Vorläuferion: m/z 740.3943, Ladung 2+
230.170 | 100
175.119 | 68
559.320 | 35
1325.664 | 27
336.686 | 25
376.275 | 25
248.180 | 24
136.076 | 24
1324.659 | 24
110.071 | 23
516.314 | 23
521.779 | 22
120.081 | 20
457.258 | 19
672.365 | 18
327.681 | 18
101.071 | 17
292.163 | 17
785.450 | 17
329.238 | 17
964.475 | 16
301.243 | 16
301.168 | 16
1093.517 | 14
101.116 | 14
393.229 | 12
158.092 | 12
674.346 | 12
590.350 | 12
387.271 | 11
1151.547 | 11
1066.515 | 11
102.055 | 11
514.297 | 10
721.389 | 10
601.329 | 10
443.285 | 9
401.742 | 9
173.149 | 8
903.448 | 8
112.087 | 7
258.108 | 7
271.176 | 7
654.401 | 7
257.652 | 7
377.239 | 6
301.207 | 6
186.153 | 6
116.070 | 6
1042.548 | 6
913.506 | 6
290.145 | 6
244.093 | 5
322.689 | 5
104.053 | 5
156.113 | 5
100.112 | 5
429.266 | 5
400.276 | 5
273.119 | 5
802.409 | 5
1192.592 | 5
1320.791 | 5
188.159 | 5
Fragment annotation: 175.119 [y1] | 387.271 [y3] | 516.314 [y4] | 1151.547 [y9] | 329.238 [b1] | 443.285 [b2] | 590.350 [b3] | 721.389 [b4] | 964.475 [b6] | 1093.517 [b7] | 1192.592 [b8] | 158.092 [y1-NH3] | 271.176 [y2-NH3] | 301.243 [a1] | 101.071 [immonium Q] | 102.055 [immonium E] | 104.053 [immonium M] | 112.087 [immonium R-NH3] | 120.081 [immonium F] | 230.170 [intact tag]
Sequence: [TMT6plex]-VNFMQDEVLR [99%]
PTMs: a TMT 6/10/11-plex tag on the N-terminus
Molecular formula: C62[13C]4H107N16[15N]O19S
Mass error: -0.9 ppm
Intensity explained: 42%
Bond coverage: 8 of 9
Neutral mass: 1478.774 Da
Residues the ladder does not order: Q5-D6

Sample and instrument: Protein digestion was performed with trypsin. Measured on Q Exactive (HCD).